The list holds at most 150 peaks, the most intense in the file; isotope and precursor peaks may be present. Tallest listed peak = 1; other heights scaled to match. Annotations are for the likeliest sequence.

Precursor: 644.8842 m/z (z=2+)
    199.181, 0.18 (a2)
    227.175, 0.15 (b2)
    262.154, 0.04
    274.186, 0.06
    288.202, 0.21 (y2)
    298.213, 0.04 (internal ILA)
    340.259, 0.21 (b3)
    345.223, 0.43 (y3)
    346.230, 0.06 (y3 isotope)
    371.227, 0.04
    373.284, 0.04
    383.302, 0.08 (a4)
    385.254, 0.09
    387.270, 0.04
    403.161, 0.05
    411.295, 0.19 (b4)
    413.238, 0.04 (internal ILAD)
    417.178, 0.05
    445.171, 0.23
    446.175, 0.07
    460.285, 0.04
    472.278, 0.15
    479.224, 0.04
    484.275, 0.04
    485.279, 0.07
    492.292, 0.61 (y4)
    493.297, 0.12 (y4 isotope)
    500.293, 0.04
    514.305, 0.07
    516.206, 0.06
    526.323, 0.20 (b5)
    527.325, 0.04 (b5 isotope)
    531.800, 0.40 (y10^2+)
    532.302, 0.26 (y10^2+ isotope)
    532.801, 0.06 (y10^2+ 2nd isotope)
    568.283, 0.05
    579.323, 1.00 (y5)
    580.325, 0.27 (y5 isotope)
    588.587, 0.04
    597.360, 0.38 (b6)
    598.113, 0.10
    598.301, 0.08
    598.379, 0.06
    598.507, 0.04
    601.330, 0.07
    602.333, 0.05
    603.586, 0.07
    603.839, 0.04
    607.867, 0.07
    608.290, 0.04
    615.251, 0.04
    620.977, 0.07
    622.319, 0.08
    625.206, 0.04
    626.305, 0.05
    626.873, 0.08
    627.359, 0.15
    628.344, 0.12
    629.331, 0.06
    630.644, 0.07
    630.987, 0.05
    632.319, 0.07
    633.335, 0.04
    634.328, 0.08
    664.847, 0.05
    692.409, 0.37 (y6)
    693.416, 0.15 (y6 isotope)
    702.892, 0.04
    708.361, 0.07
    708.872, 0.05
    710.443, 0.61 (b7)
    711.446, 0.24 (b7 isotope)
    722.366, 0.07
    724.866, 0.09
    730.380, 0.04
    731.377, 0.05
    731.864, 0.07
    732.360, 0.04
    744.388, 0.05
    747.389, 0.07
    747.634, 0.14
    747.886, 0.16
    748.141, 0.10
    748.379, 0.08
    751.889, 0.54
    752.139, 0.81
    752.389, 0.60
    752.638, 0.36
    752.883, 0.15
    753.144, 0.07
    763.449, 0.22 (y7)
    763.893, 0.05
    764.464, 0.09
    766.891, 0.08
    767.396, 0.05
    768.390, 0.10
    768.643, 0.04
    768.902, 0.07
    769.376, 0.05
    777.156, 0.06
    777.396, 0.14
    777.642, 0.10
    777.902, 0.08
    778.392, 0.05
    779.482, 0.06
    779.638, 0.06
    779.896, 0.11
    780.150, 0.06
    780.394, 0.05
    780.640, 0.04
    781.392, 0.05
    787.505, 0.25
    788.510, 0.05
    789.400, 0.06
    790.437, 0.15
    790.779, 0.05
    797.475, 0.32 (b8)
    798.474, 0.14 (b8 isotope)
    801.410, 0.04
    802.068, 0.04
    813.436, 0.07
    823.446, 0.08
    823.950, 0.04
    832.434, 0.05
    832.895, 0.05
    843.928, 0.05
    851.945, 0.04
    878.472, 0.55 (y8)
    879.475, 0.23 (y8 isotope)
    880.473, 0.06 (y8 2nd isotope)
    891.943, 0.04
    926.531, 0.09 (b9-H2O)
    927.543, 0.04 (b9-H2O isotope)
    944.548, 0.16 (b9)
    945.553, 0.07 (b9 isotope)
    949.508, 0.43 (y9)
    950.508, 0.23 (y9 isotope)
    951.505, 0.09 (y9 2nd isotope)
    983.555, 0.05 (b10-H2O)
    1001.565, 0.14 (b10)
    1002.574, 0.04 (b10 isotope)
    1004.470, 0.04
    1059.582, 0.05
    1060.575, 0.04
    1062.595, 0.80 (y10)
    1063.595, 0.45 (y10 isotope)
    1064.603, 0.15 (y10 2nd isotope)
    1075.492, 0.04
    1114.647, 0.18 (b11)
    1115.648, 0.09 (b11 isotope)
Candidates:
1. LILADALSFGIR (confidence 99%)
Calculated mass: 1287.7551 Da | Matched intensity: 54% | Cleavages seen: 10 of 11 | Observed mass: 1287.754 Da | Order taken from the database: none

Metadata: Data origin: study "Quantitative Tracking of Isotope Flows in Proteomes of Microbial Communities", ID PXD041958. Cleavage enzyme: trypsin. Instrument used: LTQ Orbitrap Velos. Fragmentation used: CID.